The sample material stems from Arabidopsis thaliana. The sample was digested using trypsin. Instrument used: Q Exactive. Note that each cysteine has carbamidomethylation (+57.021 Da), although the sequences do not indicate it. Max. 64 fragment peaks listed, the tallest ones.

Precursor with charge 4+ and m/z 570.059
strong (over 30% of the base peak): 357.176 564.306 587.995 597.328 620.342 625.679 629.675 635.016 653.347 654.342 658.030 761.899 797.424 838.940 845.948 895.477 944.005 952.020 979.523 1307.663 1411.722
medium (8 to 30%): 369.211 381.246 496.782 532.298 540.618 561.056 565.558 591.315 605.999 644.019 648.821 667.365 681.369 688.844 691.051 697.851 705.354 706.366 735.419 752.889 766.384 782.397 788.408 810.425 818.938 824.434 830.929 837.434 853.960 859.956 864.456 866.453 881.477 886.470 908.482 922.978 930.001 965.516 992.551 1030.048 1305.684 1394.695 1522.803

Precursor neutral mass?
2276.207 Da, obtained as 4 × (m/z − 1.00728).

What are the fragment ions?
b6	735.419
b7 +E	864.456
b8 +K	992.551
b8^2+	496.782
b9^2+ +A	532.298
b11 +ED	1307.663
b11^2+	654.342
b12 +S	1394.695
b12^2+	697.851
b13 +K	1522.803
b13^2+	761.899
b14^2+ +P	810.425
b14^3+	540.618
b15^2+ +V	859.956
b16^2+ +A	895.477
b16^3+	597.328
b17^2+ +I	952.020
b17^3+	635.016
b18^3+ +P	667.365
b19^3+ +A	691.051
y4-H2O	357.176
b12-H2O^2+	688.844
b13-H2O^2+	752.889
b16-H2O^2+	886.470
parent-H2O^4+	565.558

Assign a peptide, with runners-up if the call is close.
LLNKEHEKAEDSKPVAIPATS (prob. 99%)